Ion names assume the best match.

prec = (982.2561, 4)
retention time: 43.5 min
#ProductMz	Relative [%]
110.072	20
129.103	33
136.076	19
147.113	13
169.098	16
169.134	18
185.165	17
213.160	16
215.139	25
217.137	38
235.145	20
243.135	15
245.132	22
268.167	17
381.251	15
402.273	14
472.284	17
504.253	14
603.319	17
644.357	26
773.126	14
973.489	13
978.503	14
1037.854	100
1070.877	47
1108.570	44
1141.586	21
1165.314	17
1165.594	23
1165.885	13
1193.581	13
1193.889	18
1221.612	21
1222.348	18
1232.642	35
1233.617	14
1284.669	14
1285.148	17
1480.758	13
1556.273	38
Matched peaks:
110.072	immonium H
129.103	y1-18
147.113	y1
185.165	internal VI-28
213.160	internal VI
215.139	internal TL
217.137	a2
243.135	internal EI
245.132	b2
402.273	y4
504.253	b5
603.319	b6
1037.854	y28(3+)
1070.877	y29(3+)
1108.570	y30(3+)
1141.586	y31(3+)
1556.273	y28(2+)
Proposed peptide: IMTSAVIVPTTLMHMHSIMVETSGTNRDEIIDALAK
Estimated confidence: toss-up
Could also be: n/a
Measured neutral mass: 3924.995 Da

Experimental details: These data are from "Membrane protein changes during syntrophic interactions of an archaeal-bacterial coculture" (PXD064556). Species listed for the study: Nitratidesulfovibrio vulgaris str. Hildenborough and Methanococcus maripaludis S2. Conditions of this sample: treatment: monoculture; material: whole cells; medium: CCMA medium, anaerobic, 37 °C; time: stationary phase. Enzymatic digestion was performed using trypsin. Peptides were fragmented with HCD and the spectra were recorded on Orbitrap Exploris 480.